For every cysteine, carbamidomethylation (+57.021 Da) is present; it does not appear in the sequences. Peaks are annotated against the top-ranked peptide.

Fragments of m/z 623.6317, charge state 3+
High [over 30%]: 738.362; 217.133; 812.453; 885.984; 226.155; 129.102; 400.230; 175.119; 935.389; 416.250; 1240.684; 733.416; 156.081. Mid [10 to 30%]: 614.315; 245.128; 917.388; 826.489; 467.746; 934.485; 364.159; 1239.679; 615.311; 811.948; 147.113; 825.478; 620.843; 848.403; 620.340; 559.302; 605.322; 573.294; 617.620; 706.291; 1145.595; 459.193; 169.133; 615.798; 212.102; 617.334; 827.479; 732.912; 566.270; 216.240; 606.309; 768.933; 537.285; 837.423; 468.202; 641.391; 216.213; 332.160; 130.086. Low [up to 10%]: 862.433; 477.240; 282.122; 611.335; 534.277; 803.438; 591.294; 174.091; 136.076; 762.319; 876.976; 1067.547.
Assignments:
175.119 → y1
282.122 → b2-H2O
400.230 → y3
459.193 → b8-H2O^2
467.746 → y8^2
468.202 → b8^2
537.285 → y4
566.270 → b10^2
573.294 → y10^2
606.309 → y5-H2O
617.620 → precursor-H2O^3
706.291 → b6-H2O
738.362 → y6
837.423 → y7
917.388 → b8-H2O
934.485 → y8
935.389 → b8
1145.595 → y10
Top candidate: (ac)-WATHGEPNPVNSHPQR
Match confidence: 40%
Competing matches: -
Measured neutral mass: 1867.873 Da

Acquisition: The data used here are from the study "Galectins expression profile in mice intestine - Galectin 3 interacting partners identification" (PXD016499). Source organism: Mus musculus. Conditions of this sample: strain: C57BL/6; material: jejunum enterocytes. The protease used was trypsin. The fragments were produced by HCD.